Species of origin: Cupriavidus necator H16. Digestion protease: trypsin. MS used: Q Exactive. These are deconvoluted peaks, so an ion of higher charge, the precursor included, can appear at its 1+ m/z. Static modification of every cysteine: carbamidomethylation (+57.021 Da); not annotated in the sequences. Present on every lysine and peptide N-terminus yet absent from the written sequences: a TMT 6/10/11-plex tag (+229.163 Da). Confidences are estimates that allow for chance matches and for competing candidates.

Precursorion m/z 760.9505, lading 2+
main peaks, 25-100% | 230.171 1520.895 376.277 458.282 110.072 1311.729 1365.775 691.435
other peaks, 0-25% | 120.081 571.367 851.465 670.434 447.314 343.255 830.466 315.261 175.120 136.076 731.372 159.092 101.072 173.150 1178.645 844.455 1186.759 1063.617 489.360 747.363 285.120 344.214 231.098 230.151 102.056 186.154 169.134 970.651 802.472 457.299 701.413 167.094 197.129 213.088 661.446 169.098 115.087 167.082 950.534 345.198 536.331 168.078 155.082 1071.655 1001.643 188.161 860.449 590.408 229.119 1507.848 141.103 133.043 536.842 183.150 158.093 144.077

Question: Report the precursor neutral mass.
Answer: 1519.886 Da, where the mass equals 2 times (m/z − 1.00728).

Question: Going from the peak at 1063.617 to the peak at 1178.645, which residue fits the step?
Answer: Observed difference: 115.028. Matching residue: aspartate (D). Residue mass: 115.027.

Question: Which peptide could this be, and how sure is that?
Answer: IDLVCPFAK
Assignment confidence: firm

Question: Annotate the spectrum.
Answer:
immonium F	120.081
immonium C(cam)	133.043
tag ion	230.171
a1	315.261
b1	343.255
y1	376.277
y2	447.314
b2	458.282
b3	571.367
b4	670.434
y4	691.435
a5	802.472
b5	830.466
y5	851.465
y6	950.534
y7	1063.617
y8	1178.645
parent	1520.895

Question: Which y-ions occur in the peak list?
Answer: y1, y2, y4, y5, y6, y7 and y8.